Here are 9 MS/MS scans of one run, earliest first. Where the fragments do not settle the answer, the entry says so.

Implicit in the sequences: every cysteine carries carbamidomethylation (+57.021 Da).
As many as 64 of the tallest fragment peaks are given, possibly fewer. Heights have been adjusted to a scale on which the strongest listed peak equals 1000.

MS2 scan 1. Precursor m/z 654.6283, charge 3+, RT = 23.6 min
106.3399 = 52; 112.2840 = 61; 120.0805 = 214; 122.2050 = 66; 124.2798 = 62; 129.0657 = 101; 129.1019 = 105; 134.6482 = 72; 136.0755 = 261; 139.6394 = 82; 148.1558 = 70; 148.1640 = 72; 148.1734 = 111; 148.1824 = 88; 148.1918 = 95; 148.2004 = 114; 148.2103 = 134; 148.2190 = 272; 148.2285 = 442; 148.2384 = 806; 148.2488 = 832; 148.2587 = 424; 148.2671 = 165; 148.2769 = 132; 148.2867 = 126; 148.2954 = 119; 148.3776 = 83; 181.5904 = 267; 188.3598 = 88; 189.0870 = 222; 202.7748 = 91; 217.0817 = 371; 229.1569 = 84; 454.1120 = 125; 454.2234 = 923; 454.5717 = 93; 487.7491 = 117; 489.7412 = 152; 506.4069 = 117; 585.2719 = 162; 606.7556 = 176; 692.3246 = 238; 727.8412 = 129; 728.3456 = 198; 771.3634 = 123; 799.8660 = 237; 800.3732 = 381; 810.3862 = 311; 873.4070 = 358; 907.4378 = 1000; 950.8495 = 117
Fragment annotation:
  585.2719 y(5)
  810.3862 y(7) +PQ
  907.4378 y(8) +P
  454.2234 y(8)²⁺
  489.7412 y(9)²⁺ +A
  692.3246 y(14)²⁺
  727.8412 y(15)²⁺ +A
  771.3634 y(16)²⁺ +S
  799.8660 y(17)²⁺ +G
  873.4070 y(18)²⁺ +F
  217.0817 b(2) +TD
  189.0870 a(2)
  129.0657 internal AG
  120.0805 immonium F
  136.0755 immonium Y
  728.3456 y(15)²⁺ isotope
  800.3732 y(17)²⁺ isotope
Possible peptides: {"TDFGSAGYGGAAPPQGESHR": "90%"}
Molecular formula: C83H120N26O30
Explained intensity: 48%
Measured neutral mass: 1960.863 Da

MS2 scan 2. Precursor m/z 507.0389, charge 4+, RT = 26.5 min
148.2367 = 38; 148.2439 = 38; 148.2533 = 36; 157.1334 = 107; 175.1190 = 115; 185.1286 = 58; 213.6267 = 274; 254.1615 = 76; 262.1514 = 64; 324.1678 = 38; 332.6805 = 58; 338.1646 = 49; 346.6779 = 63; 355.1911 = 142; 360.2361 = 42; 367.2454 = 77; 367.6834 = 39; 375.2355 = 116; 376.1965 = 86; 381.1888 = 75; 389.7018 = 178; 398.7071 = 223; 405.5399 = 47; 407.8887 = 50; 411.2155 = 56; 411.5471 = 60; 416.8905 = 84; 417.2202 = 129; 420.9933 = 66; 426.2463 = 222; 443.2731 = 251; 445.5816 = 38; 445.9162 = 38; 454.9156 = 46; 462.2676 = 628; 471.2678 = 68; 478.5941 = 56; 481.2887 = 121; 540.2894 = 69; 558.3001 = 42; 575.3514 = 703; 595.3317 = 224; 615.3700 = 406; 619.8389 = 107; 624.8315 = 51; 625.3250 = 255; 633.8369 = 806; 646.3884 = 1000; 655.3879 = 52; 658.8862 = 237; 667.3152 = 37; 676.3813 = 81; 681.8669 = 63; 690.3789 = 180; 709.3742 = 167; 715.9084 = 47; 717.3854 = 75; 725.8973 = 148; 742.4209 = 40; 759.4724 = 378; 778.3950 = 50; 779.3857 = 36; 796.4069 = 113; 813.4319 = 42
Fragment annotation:
  175.1190 y(1) +R
  262.1514 y(2) +S
  375.2355 y(3) +L
  462.2676 y(4) +S
  575.3514 y(5) +L
  646.3884 y(6) +A
  759.4724 y(7) +I
  633.8369 b(11)²⁺
  690.3789 b(12)²⁺ +I
  725.8973 b(13)²⁺ +A
  624.8315 b(11)-H2O²⁺
  625.3250 b(11)-NH3²⁺
  681.8669 b(12)-NH3²⁺
  717.3854 b(13)-NH3²⁺
  157.1334 internal IA-CO
  185.1286 internal IA
  254.1615 internal RP
  367.2454 internal RPL
  481.2887 internal RPLN
Possible peptides: {"GKRRPLNNNSEIALSLSR": "90%"}
Molecular formula: C84H149N31O27
Explained intensity: 54%
Source protein: Serine/threonine-protein kinase Chk2 (CHEK2, O96017)
Measured neutral mass: 2024.126 Da

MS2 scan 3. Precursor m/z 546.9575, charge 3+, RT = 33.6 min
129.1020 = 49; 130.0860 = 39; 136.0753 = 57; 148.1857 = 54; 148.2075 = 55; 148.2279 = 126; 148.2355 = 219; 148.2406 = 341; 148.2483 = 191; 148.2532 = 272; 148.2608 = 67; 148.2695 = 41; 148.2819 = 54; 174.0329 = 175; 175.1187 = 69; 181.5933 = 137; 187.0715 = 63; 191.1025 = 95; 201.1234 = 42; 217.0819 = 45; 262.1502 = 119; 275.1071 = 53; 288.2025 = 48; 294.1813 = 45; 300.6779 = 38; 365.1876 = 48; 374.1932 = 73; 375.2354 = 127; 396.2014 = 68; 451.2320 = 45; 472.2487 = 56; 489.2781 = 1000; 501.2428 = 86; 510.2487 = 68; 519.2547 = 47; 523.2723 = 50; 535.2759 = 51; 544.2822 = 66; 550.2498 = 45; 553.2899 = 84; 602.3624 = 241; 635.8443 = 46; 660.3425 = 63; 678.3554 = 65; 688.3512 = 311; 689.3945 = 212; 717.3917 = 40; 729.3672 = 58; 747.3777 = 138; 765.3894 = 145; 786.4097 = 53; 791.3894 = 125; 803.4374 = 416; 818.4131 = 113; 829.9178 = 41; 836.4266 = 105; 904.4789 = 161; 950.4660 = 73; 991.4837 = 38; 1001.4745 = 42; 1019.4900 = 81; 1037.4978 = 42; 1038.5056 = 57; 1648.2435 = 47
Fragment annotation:
  175.1187 y(1) +R
  262.1502 y(2) +S
  375.2354 y(3) +I
  489.2781 y(4) +N
  602.3624 y(5) +I
  689.3945 y(6) +S
  803.4374 y(7) +N
  451.2320 b(4)
  678.3554 b(6) +LN
  765.3894 b(7) +S
  836.4266 b(8) +A
  950.4660 b(9) +N
  1037.4978 b(10) +S
  519.2547 b(10)²⁺
  472.2487 y(4)-NH3
  786.4097 y(7)-NH3
  660.3425 b(6)-H2O
  747.3777 b(7)-H2O
  374.1932 b(7)-H2O²⁺
  818.4131 b(8)-H2O
  1019.4900 b(10)-H2O
  510.2487 b(10)-H2O²⁺
  201.1234 internal SI
Possible peptides: {"EALHLNSANSINISR": "99%"}
Molecular formula: C68H115N23O24
Explained intensity: 48%
Measured neutral mass: 1637.851 Da

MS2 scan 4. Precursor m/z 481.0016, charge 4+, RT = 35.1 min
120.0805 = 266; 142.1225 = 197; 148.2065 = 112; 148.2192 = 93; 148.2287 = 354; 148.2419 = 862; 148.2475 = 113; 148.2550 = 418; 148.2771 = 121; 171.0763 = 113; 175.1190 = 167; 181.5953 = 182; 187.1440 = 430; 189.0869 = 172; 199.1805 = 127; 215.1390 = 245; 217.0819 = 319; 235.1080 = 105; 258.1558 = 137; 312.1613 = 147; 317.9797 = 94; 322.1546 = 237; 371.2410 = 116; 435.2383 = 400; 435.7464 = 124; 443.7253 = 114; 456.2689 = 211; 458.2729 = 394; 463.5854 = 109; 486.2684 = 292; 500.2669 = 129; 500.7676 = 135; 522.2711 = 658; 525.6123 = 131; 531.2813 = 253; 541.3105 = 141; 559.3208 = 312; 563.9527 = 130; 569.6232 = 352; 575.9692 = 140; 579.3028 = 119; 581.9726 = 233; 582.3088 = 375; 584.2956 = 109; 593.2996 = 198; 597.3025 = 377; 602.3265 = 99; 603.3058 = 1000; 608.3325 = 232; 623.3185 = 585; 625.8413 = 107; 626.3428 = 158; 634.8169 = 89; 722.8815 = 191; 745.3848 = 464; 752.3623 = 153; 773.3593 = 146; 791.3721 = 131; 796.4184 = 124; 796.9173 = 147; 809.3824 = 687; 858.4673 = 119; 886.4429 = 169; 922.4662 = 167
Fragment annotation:
  175.1190 y(1) +R
  322.1546 y(2) +M(+15.99)
  435.2383 y(3) +L
  522.2711 y(4) +S
  623.3185 y(5) +T
  312.1613 y(5)²⁺
  752.3623 y(6) +E
  809.3824 y(7) +G
  922.4662 y(8) +L
  625.8413 y(11)²⁺ +SKI
  722.8815 y(13)²⁺ +GH
  796.4184 y(14)²⁺ +F
  531.2813 y(14)³⁺
  569.6232 y(15)³⁺ +D
  603.3058 y(16)³⁺ +T
  215.1390 b(2) +IT
  886.4429 b(8)
  443.7253 b(8)²⁺
  500.2669 b(9)²⁺ +I
  258.1558 y(2)-CH4SO
  371.2410 y(3)-CH4SO
  458.2729 y(4)-CH4SO
  559.3208 y(5)-CH4SO
  745.3848 y(7)-CH4SO
  791.3721 y(7)-H2O
  858.4673 y(8)-CH4SO
  187.1440 a(2)
  171.0763 internal TS-H2O
  189.0869 internal TS
  217.0819 internal TD
  120.0805 immonium F
  500.7676 b(9)²⁺ isotope
  626.3428 y(11)²⁺ isotope
  796.9173 y(14)²⁺ isotope
Possible peptides: {"ITDFGHSKILGETSLM(+15.99)R": "99%"}
Molecular formula: C83H137N23O27S
Explained intensity: 61%
Source protein: Serine/threonine-protein kinase Chk2 (CHEK2, O96017)
Measured neutral mass: 1919.977 Da

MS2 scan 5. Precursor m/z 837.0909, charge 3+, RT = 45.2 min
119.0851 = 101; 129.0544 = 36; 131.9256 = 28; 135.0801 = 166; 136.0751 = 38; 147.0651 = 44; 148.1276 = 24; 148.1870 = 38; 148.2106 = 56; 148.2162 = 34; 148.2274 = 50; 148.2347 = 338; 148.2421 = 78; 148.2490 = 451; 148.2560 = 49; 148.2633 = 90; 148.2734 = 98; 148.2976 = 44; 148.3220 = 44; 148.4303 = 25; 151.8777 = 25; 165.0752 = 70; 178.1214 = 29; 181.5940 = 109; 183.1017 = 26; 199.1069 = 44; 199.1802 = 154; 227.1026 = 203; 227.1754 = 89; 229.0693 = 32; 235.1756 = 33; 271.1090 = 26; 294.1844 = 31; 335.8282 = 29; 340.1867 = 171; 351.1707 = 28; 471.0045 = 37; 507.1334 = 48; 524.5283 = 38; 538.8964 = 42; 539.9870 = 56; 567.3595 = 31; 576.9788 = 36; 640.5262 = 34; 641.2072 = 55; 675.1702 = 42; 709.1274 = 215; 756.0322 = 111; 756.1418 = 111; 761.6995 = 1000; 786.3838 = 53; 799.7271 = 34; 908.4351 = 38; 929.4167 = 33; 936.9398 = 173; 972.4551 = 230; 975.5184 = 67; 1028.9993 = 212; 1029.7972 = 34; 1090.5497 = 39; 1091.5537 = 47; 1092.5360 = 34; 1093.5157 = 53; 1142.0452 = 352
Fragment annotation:
  975.5184 y(9)
  1090.5497 y(10) +D
  786.3838 y(15)²⁺
  908.4351 y(17)²⁺ +DE
  936.9398 y(18)²⁺ +G
  972.4551 y(19)²⁺ +A
  1028.9993 y(20)²⁺ +L
  1093.5157 y(21)²⁺ +E
  1142.0452 y(22)²⁺ +P
  761.6995 y(22)³⁺
  227.1754 b(2) +IL
  199.1802 a(2)
  340.1867 internal LPE
  1091.5537 y(10) isotope
Possible peptides: {"ILPELAGDEAVSSHDSSTNALINR": "90%"}
Molecular formula: C105H173N31O40
Explained intensity: 43%
Measured neutral mass: 2508.251 Da

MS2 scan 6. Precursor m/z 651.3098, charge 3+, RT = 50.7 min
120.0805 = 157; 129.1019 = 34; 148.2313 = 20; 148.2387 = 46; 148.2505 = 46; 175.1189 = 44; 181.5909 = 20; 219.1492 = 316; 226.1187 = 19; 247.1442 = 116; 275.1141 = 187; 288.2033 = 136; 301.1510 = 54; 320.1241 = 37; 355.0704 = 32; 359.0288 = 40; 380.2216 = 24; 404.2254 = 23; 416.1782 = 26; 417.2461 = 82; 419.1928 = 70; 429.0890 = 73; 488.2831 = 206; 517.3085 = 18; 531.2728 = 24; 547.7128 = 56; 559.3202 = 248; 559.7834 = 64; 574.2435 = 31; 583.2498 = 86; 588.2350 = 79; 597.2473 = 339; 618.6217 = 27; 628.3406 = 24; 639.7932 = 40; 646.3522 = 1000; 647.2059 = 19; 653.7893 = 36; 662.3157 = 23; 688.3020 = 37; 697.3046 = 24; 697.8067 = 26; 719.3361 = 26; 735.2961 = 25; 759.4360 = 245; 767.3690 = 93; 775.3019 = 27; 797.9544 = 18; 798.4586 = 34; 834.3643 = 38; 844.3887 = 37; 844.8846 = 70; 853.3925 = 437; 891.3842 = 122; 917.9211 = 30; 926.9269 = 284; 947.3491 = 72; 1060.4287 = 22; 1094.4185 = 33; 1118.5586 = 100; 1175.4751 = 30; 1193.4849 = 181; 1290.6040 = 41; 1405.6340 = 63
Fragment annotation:
  175.1189 y(1) +R
  646.3522 y(6)
  759.4360 y(7) +L
  380.2216 y(7)²⁺
  531.2728 y(10)²⁺ +ACA
  891.3842 b(8)
  1193.4849 b(11) +ACA
  628.3406 y(6)-H2O
  1175.4751 b(11)-H2O
Possible peptides: {"LLEM(+15.99)GDDTACALGVSVER": "60%"}
Measured neutral mass: 1950.908 Da

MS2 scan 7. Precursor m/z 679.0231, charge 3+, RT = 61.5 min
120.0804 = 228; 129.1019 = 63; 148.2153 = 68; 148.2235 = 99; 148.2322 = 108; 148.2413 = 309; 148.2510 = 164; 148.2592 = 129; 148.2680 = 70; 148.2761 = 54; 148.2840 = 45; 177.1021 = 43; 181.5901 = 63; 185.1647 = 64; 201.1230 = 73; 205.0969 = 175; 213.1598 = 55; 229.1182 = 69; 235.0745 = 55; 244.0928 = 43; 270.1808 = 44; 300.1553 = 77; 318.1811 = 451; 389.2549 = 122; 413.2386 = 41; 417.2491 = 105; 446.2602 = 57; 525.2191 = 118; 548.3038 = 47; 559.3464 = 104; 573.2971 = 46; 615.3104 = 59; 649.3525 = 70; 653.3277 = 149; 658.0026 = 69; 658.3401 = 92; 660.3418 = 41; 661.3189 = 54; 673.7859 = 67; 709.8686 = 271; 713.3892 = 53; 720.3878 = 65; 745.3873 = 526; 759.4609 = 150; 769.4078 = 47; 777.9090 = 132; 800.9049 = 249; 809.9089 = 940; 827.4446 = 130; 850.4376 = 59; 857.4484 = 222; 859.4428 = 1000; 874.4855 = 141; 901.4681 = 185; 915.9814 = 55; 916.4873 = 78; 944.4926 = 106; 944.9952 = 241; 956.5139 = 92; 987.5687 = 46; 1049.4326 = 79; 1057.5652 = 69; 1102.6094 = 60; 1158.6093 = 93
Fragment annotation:
  548.3038 y(5)
  649.3525 y(6) +T
  720.3878 y(7) +A
  857.4484 y(8) +H
  956.5139 y(9) +V
  1057.5652 y(10) +T
  1158.6093 y(11) +T
  653.3277 y(12)²⁺ +M(+15.99)
  709.8686 y(13)²⁺ +L
  745.3873 y(14)²⁺ +A
  809.9089 y(15)²⁺ +E
  859.4428 y(16)²⁺ +V
  573.2971 y(16)³⁺
  915.9814 y(17)²⁺ +I
  944.4926 y(18)²⁺ +G
  205.0969 b(2) +FG
  318.1811 b(3) +I
  417.2491 b(4) +V
  658.3401 b(12)²⁺
  129.1019 y(1)-H2O
  713.3892 y(14)-CH4SO²⁺
  777.9090 y(15)-CH4SO²⁺
  800.9049 y(15)-H2O²⁺
  827.4446 y(16)-CH4SO²⁺
  850.4376 y(16)-H2O²⁺
  177.1021 a(2)
  389.2549 a(4)
  185.1647 internal IV-CO
  201.1230 internal TV
  213.1598 internal IV
  229.1182 internal VE
  270.1808 internal GIV
  300.1553 internal VEA
  413.2386 internal IVEA
  120.0804 immonium F
  916.4873 y(17)²⁺ isotope
Possible peptides: {"FGIVEALM(+15.99)TTVHATTATQK": "99%"}
Molecular formula: C89H147N23O29S
Explained intensity: 69%
Measured neutral mass: 2034.047 Da

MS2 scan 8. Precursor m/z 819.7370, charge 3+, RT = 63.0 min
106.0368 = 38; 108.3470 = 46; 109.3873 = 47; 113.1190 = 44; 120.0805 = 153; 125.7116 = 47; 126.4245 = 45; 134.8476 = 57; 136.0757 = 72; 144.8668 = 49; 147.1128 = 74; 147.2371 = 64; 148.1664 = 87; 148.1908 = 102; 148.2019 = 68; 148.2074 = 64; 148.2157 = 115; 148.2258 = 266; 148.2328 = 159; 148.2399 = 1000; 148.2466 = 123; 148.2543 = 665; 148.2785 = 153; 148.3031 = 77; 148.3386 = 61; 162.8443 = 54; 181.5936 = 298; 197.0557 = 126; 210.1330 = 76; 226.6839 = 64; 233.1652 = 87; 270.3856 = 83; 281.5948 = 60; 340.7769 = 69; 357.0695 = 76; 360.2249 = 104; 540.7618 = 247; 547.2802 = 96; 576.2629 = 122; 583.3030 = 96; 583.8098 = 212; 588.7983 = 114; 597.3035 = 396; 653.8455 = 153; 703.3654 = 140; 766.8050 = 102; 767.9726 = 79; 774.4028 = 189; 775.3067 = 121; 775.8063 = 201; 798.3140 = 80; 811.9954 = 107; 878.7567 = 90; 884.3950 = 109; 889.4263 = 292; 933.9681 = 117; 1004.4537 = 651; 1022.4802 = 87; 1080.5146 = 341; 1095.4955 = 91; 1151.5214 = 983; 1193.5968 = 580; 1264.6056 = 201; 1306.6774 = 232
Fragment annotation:
  147.1128 y(1) +K
  360.2249 y(4) +AAA
  703.3654 y(7) +DLD
  774.4028 y(8) +A
  889.4263 y(9) +D
  1004.4537 y(10) +D
  1151.5214 y(11) +F
  576.2629 y(11)²⁺
  1264.6056 y(12) +I
  884.3950 b(9)
  1080.5146 b(11) +PV
  540.7618 b(11)²⁺
  1193.5968 b(12) +L
  597.3035 b(12)²⁺
  1306.6774 b(13) +I
  653.8455 b(13)²⁺
  120.0805 immonium F
Possible peptides: {"ATM(+15.99)ELGGHAPVLIFDDADLDAAAK": "90%"}
Molecular formula: C107H169N27O37S
Explained intensity: 45%
Measured neutral mass: 2456.189 Da

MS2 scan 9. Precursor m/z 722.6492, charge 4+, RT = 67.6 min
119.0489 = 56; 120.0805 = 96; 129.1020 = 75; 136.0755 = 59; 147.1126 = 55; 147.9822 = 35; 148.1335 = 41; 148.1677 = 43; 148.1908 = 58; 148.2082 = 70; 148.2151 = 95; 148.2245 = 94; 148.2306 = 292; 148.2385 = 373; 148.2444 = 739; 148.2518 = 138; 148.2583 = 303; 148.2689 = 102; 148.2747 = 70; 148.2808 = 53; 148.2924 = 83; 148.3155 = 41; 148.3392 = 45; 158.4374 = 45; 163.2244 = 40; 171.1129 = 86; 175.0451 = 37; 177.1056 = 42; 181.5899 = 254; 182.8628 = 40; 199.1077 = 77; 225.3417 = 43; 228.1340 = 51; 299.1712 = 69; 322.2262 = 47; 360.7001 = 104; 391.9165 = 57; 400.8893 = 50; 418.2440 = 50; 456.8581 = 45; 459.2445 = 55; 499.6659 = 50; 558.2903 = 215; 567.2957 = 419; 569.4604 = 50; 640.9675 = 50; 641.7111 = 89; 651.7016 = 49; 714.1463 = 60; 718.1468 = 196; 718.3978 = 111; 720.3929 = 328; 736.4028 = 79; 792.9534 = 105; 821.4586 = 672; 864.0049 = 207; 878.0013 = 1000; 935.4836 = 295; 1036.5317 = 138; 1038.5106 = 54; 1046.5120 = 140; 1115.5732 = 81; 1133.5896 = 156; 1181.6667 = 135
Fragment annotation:
  147.1126 y(1) +K
  720.3929 y(6)
  360.7001 y(6)²⁺
  935.4836 y(9) +GGT
  1036.5317 y(10) +T
  1133.5896 y(11) +P
  567.2957 y(11)²⁺
  228.1340 b(2) +IN
  299.1712 b(3) +A
  736.4028 b(13)²⁺
  792.9534 b(14)²⁺ +L
  821.4586 b(15)²⁺ +G
  878.0013 b(16)²⁺ +L
  651.7016 b(18)³⁺ +PT
  129.1020 y(1)-H2O
  459.2445 y(9)-H2O²⁺
  1115.5732 y(11)-H2O
  558.2903 y(11)-H2O²⁺
  718.1468 precursor-H2O⁴⁺
  718.3978 precursor-NH3⁴⁺
  171.1129 internal LG
  199.1077 internal PT
  120.0805 immonium F
  136.0755 immonium Y
Possible peptides: {"INAFKPTAERPFVLGLPTGGTPLEAYK": "90%"}
Molecular formula: C135H211N33O37
Explained intensity: 51%
Measured neutral mass: 2886.568 Da

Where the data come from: Protease: trypsin. The data come from Orbitrap Eclipse.